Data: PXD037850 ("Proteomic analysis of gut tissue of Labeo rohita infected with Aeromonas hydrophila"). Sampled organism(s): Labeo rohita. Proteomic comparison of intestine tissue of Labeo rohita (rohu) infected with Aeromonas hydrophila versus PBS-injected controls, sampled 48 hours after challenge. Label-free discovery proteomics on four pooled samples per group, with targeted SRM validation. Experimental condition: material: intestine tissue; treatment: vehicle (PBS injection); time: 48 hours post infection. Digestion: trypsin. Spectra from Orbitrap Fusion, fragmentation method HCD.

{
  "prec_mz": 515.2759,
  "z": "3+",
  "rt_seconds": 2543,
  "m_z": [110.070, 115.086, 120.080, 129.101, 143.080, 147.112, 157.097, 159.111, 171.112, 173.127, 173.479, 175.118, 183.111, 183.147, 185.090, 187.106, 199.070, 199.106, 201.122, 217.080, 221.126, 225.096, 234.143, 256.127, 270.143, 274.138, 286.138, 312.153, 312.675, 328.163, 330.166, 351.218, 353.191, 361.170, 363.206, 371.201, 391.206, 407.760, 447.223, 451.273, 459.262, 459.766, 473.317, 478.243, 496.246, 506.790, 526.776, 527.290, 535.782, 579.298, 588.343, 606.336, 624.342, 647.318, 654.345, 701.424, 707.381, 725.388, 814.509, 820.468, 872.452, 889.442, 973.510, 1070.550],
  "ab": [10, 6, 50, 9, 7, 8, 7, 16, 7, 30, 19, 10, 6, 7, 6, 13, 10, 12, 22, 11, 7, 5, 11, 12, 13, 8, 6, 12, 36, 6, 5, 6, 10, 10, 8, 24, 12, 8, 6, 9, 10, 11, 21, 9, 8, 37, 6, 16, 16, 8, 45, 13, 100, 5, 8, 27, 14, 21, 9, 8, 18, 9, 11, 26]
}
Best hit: LSSVSPTFTPGVHSK
Probability: 99%
Other possibilities: none
PTMs: none; Formula: C69H110N18O22; Theoretical neutral mass: 1542.8042 Da; Intensity explained: 65%; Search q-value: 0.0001; Source protein: Synaptopodin-2 (H4Q32_005278, A0ABQ8N0C9); Protein positions: 674-688; Species: Labeo rohita; Measured neutral mass: 1542.806 Da; Residues whose order the peaks leave open: L1-S2, S3-V4, G11-V12
Fragment assignments: imm(H) = 110.07, imm(F) = 120.08, y1-H2O = 129.10, y1 = 147.11, int. GV = 157.10, int. SV-CO = 159.11, int. PT-CO = 171.11, a2 = 173.13, b2-H2O = 183.11, int. SP = 185.09, int. SV = 187.11, int. PT = 199.11, b2 = 201.12, int. HS = 225.10, y2 = 234.14, int. TPG = 256.13, b3-H2O = 270.14, int. SSV = 274.14, int. SPT = 286.14, y6 2+ = 312.68, y3-H2O = 353.19, int. SSVS = 361.17, y3 = 371.20, int. PGVH = 391.21, int. PTFT = 447.22, y10-H2O 2+ = 526.78, y5 = 527.29, y10 2+ = 535.78, y11 2+ = 579.30, y6-H2O = 606.34, y6 = 624.34, b7-H2O = 654.35, y7-H2O = 707.38, y7 = 725.39, y8 = 872.45, y9 = 973.51, y10 = 1070.55